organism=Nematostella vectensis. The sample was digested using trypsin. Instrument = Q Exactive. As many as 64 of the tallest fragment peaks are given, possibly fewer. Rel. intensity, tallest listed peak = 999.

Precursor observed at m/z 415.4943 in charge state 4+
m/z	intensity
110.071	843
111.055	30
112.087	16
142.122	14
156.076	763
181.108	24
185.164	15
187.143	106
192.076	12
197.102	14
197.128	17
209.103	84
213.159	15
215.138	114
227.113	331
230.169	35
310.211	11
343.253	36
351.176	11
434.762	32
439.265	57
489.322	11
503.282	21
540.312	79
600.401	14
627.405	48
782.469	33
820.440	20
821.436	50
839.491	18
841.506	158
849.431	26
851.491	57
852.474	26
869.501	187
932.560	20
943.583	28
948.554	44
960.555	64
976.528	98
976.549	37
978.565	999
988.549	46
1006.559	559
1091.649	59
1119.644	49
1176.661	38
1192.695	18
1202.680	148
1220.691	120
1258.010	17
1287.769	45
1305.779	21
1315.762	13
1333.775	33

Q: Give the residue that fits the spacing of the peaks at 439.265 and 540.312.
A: The spacing of 101.047 matches threonine (T), whose residue mass is 101.048.

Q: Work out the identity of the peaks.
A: {"y_1 +H": 156.076, "y_2 +A": 227.113, "y_4 +LV": 439.265, "y_5 +T": 540.312, "b_1 +[TMT6plex]-I": 343.253, "b_5": 782.469, "b_6 +S": 869.501, "b_7 +H": 1006.559, "b_8 +I": 1119.644, "b_9 +T": 1220.691, "b_10 +L": 1333.775, "y_2-H2O": 209.103, "b_6-H2O": 851.491, "b_6-NH3": 852.474, "b_7-H2O": 988.549, "b_9-H2O": 1202.680, "b_10-H2O": 1315.762, "a_3": 600.401, "a_6": 841.506, "a_7": 978.565, "a_8": 1091.649, "a_9": 1192.695, "a_10": 1305.779, "int. LV-CO": 185.164, "int. IT-CO": 187.143, "int. IT-H2O": 197.128, "int. LV": 213.159, "int. IT": 215.138, "imm. H": 110.071, "imm. R-NH3": 112.087, "cleaved tag": 230.169}

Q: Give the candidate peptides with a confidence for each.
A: [TMT6plex]-IERPGSHITLVAH
Confidence in the match: 0.99

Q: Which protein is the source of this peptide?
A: Pyruvate dehydrogenase E1 component subunit beta (NEMVEDRAFT_v1g236978, A7S6S9), residues 234 to 246.

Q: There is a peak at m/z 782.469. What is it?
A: At m/z 782.469: b_5, corresponding to the first 5 residues (IERPG), charge 1+.